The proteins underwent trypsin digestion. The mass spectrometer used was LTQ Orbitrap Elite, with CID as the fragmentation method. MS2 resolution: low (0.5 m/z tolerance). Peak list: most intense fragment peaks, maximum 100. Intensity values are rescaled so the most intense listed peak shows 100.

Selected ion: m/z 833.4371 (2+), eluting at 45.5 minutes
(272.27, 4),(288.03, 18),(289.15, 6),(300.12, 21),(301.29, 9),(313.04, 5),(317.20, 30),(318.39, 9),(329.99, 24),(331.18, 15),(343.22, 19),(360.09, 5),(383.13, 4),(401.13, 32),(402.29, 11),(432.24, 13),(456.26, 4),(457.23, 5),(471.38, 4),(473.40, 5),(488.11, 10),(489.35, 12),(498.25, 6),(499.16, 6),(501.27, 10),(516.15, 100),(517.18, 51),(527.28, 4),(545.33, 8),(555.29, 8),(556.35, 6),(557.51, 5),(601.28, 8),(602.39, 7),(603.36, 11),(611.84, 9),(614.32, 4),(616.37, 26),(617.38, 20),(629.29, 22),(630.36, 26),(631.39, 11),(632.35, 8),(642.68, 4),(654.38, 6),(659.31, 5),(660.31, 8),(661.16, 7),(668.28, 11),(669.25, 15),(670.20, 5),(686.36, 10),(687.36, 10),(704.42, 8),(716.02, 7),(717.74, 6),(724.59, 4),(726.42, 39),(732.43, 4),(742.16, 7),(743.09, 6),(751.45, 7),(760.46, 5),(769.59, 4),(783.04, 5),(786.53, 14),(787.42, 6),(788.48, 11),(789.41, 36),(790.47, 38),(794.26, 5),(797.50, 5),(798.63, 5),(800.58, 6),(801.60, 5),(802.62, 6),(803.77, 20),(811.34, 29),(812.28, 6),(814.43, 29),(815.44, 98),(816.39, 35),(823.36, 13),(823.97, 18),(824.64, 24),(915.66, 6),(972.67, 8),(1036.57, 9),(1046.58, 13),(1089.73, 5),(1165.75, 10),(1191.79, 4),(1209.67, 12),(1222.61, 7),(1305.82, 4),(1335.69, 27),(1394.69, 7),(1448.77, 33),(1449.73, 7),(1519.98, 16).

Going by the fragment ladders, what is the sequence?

Precursor at m/z 833.4371 and 2+, hence neutral mass 1664.860 Da.

The y-ion series, read from the C-terminus, with a start of 19.018 (water plus a proton):
y? 501.27: +482.25 = a stretch of undetermined residues
y? 630.36: +129.09 = E
y? 786.53: +156.17 = R
y? 915.66: +129.13 = E
y? 1046.58: +130.92 = M
y? 1209.67: +163.09 = Y
What is left from the last y ion to MH+: 456.20 = a stretch of undetermined residues

In the b series, reading runs from the N-terminus and begins at a proton (1.007):
b? 457.23: +456.22 = a stretch of undetermined residues
b? 751.45: +294.22 = tentatively F + F, or F + M(+15.99), or M + Y, or M(+15.99) + M(+15.99), order unknown
b? 1036.57: +285.12 = tentatively E + R, or V + W, order unknown
b? 1165.75: +129.18 = E
b? 1222.61: +56.86 = G
b? 1335.69: +113.08 = L/I
b? 1448.77: +113.08 = L/I
b? 1519.98: +71.21 = A
Mass difference, last b ion to MH+ minus H2O: 127.88 = K/Q

These singly charged ions give only part of the sequence: [gap 456.22]YMEREGLLA(K/Q). I and L are not distinguished.

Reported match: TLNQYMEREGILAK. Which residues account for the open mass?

TLNQ accounts for the 456.22 gap (calc. 456.233).
The peptide's calculated mass is 1664.856 Da.

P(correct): 0.99
Annotated peaks:
501.27: y5
630.36: y6
786.53: y7
915.66: y8
1046.58: y9
1209.67: y10
726.42: y12^2+
783.04: y13^2+
457.23: b4
751.45: b6
1036.57: b8
1165.75: b9
1222.61: b10
611.84: b10^2+
1335.69: b11
1448.77: b12
1519.98: b13
769.59: y7-17
1191.79: y10-18
603.36: b5-17
824.64: precursor-18^2+
631.39: y6 iso1
787.42: y7 iso1
1449.73: b12 iso1